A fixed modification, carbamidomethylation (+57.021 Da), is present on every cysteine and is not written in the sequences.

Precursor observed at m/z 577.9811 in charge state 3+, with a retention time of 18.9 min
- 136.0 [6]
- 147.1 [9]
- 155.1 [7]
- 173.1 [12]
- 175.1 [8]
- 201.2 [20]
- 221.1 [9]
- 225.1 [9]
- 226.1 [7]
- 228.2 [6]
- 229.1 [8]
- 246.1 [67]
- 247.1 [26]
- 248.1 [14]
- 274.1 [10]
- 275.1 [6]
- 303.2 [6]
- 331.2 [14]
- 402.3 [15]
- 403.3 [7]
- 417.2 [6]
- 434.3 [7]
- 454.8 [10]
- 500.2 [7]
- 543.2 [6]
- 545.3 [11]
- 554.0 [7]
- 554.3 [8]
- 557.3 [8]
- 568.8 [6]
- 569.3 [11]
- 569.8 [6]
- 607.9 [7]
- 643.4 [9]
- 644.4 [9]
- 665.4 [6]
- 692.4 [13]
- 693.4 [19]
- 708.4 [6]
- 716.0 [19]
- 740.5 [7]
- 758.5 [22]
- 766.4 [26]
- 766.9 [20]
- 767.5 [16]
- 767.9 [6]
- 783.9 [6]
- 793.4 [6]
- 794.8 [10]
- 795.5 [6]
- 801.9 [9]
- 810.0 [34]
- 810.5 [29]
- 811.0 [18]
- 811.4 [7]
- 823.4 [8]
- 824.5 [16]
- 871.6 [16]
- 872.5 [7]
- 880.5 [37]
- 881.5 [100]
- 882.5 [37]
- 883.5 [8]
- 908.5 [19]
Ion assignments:
173.1 a(2)
175.1 y(1)
201.2 b(2)
274.1 a(3)
303.2 y(2)
402.3 y(3)
545.3 b(10)^2
557.3 y(9)^2
607.9 y(10)^2
643.4 y(5)
665.4 y(11)^2
740.5 y(6)-H2O
758.5 y(6)
766.4 y(13)^2
810.0 y(14)^2
871.6 y(7)
872.5 y(7) iso1
Candidates, best first:
  ISTTDTNKIDQIVQR	0.99
Mods: none; Molecular formula: C72H126N22O27; Bonds covered: 11 of 14; From protein: Transcriptional regulator, AsnC family (Nmar_1001, A9A3G5); Observed mass: 1730.921 Da

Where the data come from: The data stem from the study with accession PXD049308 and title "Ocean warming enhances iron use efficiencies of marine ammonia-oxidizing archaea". Species sampled: Nitrosopumilus maritimus SCM1. The sample: strain: SCM1; material: whole cells; medium: trace metal clean medium with 1 mM ammonia. Digestion protease: trypsin. Recorded on Orbitrap Fusion. The fragment scans are low resolution (about ±0.5 m/z).